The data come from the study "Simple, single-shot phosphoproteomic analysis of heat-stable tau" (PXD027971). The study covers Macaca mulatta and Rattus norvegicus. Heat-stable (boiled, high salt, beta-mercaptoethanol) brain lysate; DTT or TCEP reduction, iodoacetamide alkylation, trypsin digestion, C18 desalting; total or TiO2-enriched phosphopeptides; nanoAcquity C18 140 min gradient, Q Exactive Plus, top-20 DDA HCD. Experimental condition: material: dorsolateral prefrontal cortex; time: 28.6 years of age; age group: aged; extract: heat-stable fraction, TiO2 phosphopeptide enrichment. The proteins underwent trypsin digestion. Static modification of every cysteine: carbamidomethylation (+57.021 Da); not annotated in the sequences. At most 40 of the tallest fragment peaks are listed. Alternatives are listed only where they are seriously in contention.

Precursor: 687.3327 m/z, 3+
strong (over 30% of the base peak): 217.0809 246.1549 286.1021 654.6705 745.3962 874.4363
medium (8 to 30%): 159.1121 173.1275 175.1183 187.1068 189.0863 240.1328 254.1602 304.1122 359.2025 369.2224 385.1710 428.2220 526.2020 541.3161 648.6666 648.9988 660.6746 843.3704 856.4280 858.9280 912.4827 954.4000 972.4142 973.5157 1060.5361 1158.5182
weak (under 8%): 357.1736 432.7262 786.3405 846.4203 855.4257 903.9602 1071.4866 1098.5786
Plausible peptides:
- RPQS(ph)QERWPVQAAAEAR [probable]
Elemental formula: C84H135N30O29P
Calculated mass: 2058.9749 Da
Error: +0.7 ppm
From protein: Microtubule associated protein 6 (MAP6, A0A5F8AFI8)
Neutral mass: 2058.976 Da
Stretches of unproven order: R1-P2, Q3-W8, P9-E15
Peak assignments:
175.1183: y1
246.1549: y2
254.1602: b2
428.2220: y4-H2O
432.7262: b7-H3PO4++
654.6705: p-H3PO4+++
858.9280: b15-H3PO4++
912.4827: y9